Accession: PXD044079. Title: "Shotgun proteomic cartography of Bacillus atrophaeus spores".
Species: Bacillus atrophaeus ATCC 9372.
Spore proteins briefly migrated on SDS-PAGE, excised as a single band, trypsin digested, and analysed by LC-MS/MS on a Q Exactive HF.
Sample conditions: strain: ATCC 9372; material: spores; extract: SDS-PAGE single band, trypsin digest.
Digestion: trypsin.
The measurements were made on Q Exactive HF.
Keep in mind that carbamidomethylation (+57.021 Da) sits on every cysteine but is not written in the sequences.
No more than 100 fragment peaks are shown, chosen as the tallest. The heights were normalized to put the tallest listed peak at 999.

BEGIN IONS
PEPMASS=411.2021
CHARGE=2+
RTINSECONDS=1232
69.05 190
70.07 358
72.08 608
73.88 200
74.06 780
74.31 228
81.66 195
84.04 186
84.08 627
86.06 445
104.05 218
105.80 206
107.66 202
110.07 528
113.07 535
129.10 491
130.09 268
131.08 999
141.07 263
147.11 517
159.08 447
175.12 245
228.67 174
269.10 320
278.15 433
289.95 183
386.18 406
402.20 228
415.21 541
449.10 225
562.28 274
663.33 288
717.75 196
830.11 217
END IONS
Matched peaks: {"y1 +K": 147.11, "y2 +M": 278.15, "y3 +H": 415.21, "y4 +F": 562.28, "y5 +T": 663.33, "b2 +GT": 159.08, "y1-H2O": 129.10, "y1-NH3": 130.09, "b2-H2O": 141.07, "a2": 131.08, "prec-H2O^2": 402.20, "HM internal": 269.10, "TFH internal": 386.18, "immonium T": 74.06, "immonium K-NH3": 84.08, "immonium M": 104.05, "immonium H": 110.07}
Likeliest peptide: GTTFHMK - confident
Modified residues: none | Calculated mass: 820.3902 Da | Precursor error: -0.6 ppm | Matched intensity: 62% | Bonds covered: 5 of 6 | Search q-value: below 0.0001 | Species: Bacillus atrophaeus | Observed mass: 820.390 Da